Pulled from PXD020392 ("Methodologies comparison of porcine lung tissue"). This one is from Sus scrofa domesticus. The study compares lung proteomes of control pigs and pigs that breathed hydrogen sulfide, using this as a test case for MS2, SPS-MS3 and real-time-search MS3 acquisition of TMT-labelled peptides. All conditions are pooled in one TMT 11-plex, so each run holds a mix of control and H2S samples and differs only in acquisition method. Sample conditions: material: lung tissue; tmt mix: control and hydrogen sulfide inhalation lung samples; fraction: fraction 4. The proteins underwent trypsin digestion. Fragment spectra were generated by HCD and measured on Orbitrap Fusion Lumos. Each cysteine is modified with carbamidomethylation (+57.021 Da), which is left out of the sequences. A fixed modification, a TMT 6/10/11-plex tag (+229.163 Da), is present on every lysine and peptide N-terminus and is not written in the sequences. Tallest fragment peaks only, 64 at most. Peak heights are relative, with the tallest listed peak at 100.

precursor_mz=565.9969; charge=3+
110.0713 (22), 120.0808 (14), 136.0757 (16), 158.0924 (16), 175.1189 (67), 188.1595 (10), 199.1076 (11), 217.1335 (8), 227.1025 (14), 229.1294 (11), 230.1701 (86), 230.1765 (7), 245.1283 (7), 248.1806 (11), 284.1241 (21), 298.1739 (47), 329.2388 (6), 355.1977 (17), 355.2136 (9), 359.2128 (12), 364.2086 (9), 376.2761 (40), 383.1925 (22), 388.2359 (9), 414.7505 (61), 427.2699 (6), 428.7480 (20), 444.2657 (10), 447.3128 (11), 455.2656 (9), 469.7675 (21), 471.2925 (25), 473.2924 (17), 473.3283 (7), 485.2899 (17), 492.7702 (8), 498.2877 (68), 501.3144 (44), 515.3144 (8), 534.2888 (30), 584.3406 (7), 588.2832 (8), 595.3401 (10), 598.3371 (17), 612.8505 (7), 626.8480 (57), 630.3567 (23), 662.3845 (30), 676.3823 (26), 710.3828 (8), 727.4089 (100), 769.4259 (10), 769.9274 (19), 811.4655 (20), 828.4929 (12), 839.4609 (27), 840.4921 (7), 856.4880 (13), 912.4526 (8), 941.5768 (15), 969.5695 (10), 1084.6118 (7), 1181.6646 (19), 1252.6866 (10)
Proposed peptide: ERPPFIPEGVVAR [very high]
PTMs: only the fixed ones
Precursor error: +1.1 ppm
Share of listed intensity explained: 67%
Protein: Nucleolar GTP-binding protein 1 (GTPBP4, A0A0B8RTM8)
Protein's organism: Sus scrofa
Neutral mass: 1694.969 Da
Annotated peaks:
120.0808	immonium F
158.0924	y1-NH3
175.1189	y1
199.1076	PE-CO internal
217.1335	PF-CO internal
227.1025	PE internal
229.1294	y2-NH3
230.1701	tag ion
245.1283	PF internal
284.1241	PEG internal
298.1739	b3-NH3^2+
355.2136	b4^2+
359.2128	b1
364.2086	y7^2+
383.1925	PEGV internal
427.2699	y4-NH3
428.7480	b5^2+
455.2656	PPFI internal
485.2899	b6^2+
498.2877	b2-NH3
501.3144	y5
515.3144	b2
595.3401	b3-NH3
598.3371	b8^2+
626.8480	b9^2+
630.3567	y6
676.3823	b10^2+
710.3828	y7-NH3
727.4089	y7
828.4929	a5
839.4609	b5-NH3
840.4921	y8
856.4880	b5
941.5768	a6
969.5695	b6
1084.6118	y10
1181.6646	y11
1252.6866	b9